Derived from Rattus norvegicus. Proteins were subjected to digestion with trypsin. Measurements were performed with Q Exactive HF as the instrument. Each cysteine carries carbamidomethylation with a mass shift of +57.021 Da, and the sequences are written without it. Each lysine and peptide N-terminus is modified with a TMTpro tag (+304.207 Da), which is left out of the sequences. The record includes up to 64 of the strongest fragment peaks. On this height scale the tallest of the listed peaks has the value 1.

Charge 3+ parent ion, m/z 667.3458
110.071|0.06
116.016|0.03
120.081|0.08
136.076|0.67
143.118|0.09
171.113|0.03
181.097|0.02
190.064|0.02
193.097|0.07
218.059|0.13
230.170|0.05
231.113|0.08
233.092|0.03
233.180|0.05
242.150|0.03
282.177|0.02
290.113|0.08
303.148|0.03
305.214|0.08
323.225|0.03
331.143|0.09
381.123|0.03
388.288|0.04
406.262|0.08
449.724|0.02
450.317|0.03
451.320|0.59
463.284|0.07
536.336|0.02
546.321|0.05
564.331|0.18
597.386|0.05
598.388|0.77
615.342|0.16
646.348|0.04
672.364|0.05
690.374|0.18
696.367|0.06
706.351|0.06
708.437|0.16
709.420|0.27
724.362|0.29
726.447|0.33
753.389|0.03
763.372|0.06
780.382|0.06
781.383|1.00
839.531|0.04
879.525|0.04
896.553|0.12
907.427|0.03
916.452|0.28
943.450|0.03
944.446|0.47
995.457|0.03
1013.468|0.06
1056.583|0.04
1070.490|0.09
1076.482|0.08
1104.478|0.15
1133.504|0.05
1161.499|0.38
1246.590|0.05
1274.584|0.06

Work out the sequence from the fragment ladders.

The precursor ion at m/z 667.3458 carries charge 3+, so its neutral mass is 1999.016 Da.

Series: y; read from: C-terminus; start: water plus a proton (19.018):
y1 451.320: +432.302 = K(+304.21)
y2 598.388: +147.068 = F
y3 726.447: +128.059 = Q
y4 839.531: +113.084 = L/I
y5 896.553: +57.022 = G
y6 1056.583: +160.030 = C(+57.02)
Remainder from the last y ion to MH+: 943.44 = an open gap

b series from the N-terminal end, starting value H+ (1.007):
b1 406.262: +405.255 = T with the terminal +304.21
b2 463.284: +57.022 = G
b3 564.331: +101.047 = T
b4 724.362: +160.031 = C(+57.02)
b5 781.383: +57.021 = G
b6 944.446: +163.063 = Y
b7 1104.478: +160.032 = C(+57.02)
b8 1161.499: +57.021 = G
b9 1274.584: +113.085 = L/I
MH+ minus water minus the last b ion: 707.43 = an open gap

TGTCGYCGLQFK is the matched peptide, and its calculated mass is 1999.015 Da. Note that the steps do not separate L from I.

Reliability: 99%
Annotated peaks: y1 = 451.320, y2 = 598.388, y3 = 726.447, y4 = 839.531, y5 = 896.553, y6 = 1056.583, b1 = 406.262, b2 = 463.284, b3 = 564.331, b4 = 724.362, b5 = 781.383, b6 = 944.446, b7 = 1104.478, b8 = 1161.499, b9 = 1274.584, y3-H2O = 708.437, y3-NH3 = 709.420, y5-NH3 = 879.525, b3-H2O = 546.321, b4-H2O = 706.351, b5-H2O = 763.372, a3 = 536.336, a4 = 696.367, a5 = 753.389, a6 = 916.452, a7 = 1076.482, a8 = 1133.504, a9 = 1246.590, int GL-CO = 143.118, int GL = 171.113, int CG-CO = 190.064, int CG = 218.059, int LQ = 242.150, int CGL = 331.143, int CGY = 381.123, Imm-F = 120.081, Imm-Y = 136.076, intact tag = 305.214